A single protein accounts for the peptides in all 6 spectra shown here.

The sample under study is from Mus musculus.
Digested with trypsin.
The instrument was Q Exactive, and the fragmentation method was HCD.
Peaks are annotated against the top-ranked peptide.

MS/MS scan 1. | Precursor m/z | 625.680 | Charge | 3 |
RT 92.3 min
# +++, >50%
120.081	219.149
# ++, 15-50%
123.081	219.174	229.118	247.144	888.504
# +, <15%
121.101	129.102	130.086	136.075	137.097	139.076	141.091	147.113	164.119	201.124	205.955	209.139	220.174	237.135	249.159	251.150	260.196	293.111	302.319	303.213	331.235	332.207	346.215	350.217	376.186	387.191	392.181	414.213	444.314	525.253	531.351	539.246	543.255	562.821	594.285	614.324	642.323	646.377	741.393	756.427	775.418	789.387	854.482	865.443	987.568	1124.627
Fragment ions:
147.113	y1 +K
260.196	y2 +L
331.235	y3 +A
444.314	y4 +L
531.351	y5 +S
646.377	y6 +N[Deamidated]
775.418	y7 +E
888.504	y8 +L
987.568	y9 +V
1124.627	y10 +H
562.821	y10++
247.144	b2 +VF
346.215	b3 +V
129.102	y1-H2O
130.086	y1-NH3
219.149	a2
201.124	internal SL
209.139	internal HV-CO
229.118	internal VE
237.135	internal HV
251.150	internal IH
293.111	internal EY
350.217	internal IHV
376.186	internal FVE
392.181	internal VEY
414.213	internal YIH
539.246	internal FVEY
543.255	internal EYIH
120.081	immonium F
136.075	immonium Y
Assignment: VFVEYIHVLEN[Deamidated]SLALK
P(correct): 0.99
Not ruled out: nothing close

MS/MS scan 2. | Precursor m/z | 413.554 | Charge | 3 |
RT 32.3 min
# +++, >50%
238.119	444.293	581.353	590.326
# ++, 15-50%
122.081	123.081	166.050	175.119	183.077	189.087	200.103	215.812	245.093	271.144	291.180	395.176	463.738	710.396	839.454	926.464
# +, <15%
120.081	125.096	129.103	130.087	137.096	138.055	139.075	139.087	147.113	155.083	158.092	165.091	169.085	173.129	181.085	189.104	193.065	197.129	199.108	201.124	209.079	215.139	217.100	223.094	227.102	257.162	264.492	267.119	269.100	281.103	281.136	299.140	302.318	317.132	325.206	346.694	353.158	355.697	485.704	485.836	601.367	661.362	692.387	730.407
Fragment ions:
175.119	y1 +R
444.293	y4 +GIV
581.353	y5 +H
291.180	y5++
710.396	y6 +E
355.697	y6++
926.464	y8 +SE
463.738	y8++
200.103	b2 +AQ
158.092	y1-NH3
257.162	y2-NH3
692.387	y6-H2O
346.694	y6-H2O++
183.077	b2-NH3
Assignment: AQLSEEHGIVR
P(correct): 0.99
Not ruled out: nothing close

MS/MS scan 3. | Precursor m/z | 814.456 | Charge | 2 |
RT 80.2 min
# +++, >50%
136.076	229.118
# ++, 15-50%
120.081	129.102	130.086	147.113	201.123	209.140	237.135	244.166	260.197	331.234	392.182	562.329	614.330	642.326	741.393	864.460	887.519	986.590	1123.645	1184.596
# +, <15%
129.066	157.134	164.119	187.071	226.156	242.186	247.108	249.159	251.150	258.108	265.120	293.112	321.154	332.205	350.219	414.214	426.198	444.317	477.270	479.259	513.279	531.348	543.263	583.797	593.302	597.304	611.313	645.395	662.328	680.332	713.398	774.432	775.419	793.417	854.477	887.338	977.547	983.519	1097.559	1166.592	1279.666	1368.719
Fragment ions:
147.113	y1 +K
260.197	y2 +L
331.234	y3 +A
444.317	y4 +L
531.348	y5 +S
645.395	y6 +N
774.432	y7 +E
887.519	y8 +L
986.590	y9 +V
1123.645	y10 +H
562.329	y10++
229.118	b2 +VE
392.182	b3 +Y
642.326	b5 +IH
741.393	b6 +V
854.477	b7 +L
983.519	b8 +E
1097.559	b9 +N
1184.596	b10 +S
1368.719	b12 +LA
129.102	y1-H2O
130.086	y1-NH3
242.186	y2-H2O
1166.592	b10-H2O
583.797	b10-H2O++
1279.666	b11-H2O
201.123	a2
614.330	a5
713.398	a6
209.140	internal HV-CO
237.135	internal HV
251.150	internal IH
265.120	internal EY-CO
293.112	internal EY
350.219	internal IHV
414.214	internal YIH
479.259	internal HVLE
513.279	internal YIHV
136.076	immonium Y
Assignment: VEYIHVLENSLALK
P(correct): 0.99
Not ruled out: nothing close

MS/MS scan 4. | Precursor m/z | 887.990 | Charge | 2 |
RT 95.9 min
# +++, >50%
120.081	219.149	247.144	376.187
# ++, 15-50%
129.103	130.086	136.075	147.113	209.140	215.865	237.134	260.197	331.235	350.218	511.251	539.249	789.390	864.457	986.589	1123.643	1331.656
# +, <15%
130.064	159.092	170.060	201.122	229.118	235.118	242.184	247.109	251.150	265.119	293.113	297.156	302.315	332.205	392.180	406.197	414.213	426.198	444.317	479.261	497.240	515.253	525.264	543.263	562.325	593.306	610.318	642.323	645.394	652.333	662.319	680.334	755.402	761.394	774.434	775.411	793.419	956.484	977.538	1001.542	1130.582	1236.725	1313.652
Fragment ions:
147.113	y1 +K
260.197	y2 +L
331.235	y3 +A
444.317	y4 +L
645.394	y6 +NS
774.434	y7 +E
986.589	y9 +VL
1123.643	y10 +H
562.325	y10++
1236.725	y11 +I
247.144	b2 +FV
376.187	b3 +E
539.249	b4 +Y
652.333	b5 +I
789.390	b6 +H
1001.542	b8 +VL
1130.582	b9 +E
1331.656	b11 +NS
129.103	y1-H2O
130.086	y1-NH3
242.184	y2-H2O
1313.652	b11-H2O
219.149	a2
511.251	a4
761.394	a6
201.122	internal SL
209.140	internal HV-CO
229.118	internal VE
237.134	internal HV
251.150	internal IH
265.119	internal EY-CO
293.113	internal EY
350.218	internal IHV
392.180	internal VEY
406.197	internal EYI
414.213	internal YIH
479.261	internal HVLE
120.081	immonium F
136.075	immonium Y
Assignment: FVEYIHVLENSLALK
P(correct): 0.99
Not ruled out: nothing close

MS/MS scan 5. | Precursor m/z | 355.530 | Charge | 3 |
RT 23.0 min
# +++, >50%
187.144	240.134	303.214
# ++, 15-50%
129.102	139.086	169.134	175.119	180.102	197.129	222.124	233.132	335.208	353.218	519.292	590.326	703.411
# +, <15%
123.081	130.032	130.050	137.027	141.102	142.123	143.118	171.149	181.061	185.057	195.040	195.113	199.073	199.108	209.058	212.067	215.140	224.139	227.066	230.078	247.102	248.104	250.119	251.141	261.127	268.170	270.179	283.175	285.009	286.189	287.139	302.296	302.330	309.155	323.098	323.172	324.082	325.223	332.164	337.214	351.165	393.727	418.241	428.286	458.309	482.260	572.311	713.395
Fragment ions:
175.119	y1 +R
303.214	y2 +K
418.241	y3 +D
519.292	y4 +T
590.326	y5 +A
703.411	y6 +L
215.140	b2 +TI
286.189	y2-NH3
251.141	y4-H2O++
572.311	y5-H2O
197.129	b2-H2O
187.144	a2
233.132	internal IM[Oxidation]-CO
261.127	internal IM[Oxidation]
332.164	internal M[Oxidation]LA
Assignment: TIM[Oxidation]LATDKR
P(correct): 0.99
Not ruled out: nothing close

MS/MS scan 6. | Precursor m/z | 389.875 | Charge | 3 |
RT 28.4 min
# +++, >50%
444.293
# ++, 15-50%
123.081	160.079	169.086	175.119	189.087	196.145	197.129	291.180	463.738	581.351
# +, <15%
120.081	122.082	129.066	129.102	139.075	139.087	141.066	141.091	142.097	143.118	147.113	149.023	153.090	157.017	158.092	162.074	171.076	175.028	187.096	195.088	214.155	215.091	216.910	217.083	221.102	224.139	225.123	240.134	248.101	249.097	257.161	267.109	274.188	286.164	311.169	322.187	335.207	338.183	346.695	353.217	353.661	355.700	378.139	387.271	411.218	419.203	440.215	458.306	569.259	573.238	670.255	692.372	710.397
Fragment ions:
175.119	y1 +R
274.188	y2 +V
387.271	y3 +I
444.293	y4 +G
581.351	y5 +H
291.180	y5++
710.397	y6 +E
355.700	y6++
463.738	y8++ +SE
158.092	y1-NH3
257.161	y2-NH3
346.695	y6-H2O++
411.218	y7-H2O++
224.139	b2-H2O
225.123	b2-NH3
311.169	b3-H2O
440.215	b4-H2O
569.259	b5-H2O
353.661	b6-H2O++
214.155	a2
189.087	internal SE-CO
195.088	internal HG
217.083	internal SE
249.097	internal EH-H2O
267.109	internal EH
Assignment: QLSEEHGIVR
P(correct): 0.99
Not ruled out: nothing close

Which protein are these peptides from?
Major urinary protein 20 (Mup20, Q5FW60).

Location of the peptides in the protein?
TIMLATDKR (40-48), VFVEYIHVLENSLALK (59-74), FVEYIHVLENSLALK (60-74), VEYIHVLENSLALK (61-74), AQLSEEHGIVR (154-164), QLSEEHGIVR (155-164).

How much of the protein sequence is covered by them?
20% of the protein: 36 of 181 residues.